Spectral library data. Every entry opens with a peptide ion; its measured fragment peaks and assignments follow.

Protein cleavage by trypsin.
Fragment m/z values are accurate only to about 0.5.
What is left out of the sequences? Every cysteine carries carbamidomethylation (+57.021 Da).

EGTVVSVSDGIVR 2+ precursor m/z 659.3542
(243.12,5%)
(304.17,3%)
(313.19,5%)
(323.23,9%)
(327.24,4%)
(338.25,5%)
(341.20,9%)
(351.15,5%)
(356.26,11%)
(369.19,18%) b4-H2O
(387.28,5%)
(400.24,4%)
(423.26,3%)
(438.35,4%)
(440.28,8%)
(441.35,5%)
(444.34,26%) y4
(450.26,4%)
(451.29,4%)
(456.31,4%)
(457.27,5%)
(468.29,17%) b5-H2O
(469.36,6%) b5-H2O isotope
(486.34,7%) b5
(510.28,5%)
(511.23,9%)
(526.40,5%)
(528.26,12%)
(537.29,16%)
(543.44,3%)
(555.34,8%) b6-H2O
(557.38,4%)
(559.36,13%) y5
(573.49,5%) b6
(602.50,4%)
(609.45,4%)
(615.37,4%)
(618.28,5%)
(619.18,7%)
(623.22,4%)
(624.48,9%)
(625.73,4%)
(628.46,7%) y6-H2O
(631.31,3%)
(632.58,22%)
(671.36,4%)
(733.44,7%)
(741.21,5%)
(745.49,20%) y7
(756.75,6%)
(778.76,4%)
(811.29,4%)
(814.63,5%)
(817.53,10%)
(832.52,100%) y8
(846.53,3%)
(860.50,8%)
(861.46,17%)
(862.43,5%)
(931.60,40%) y9
(990.53,7%)
(1030.69,5%) y10
(1103.66,10%)
(1104.67,4%)
Confidence in the match: 99%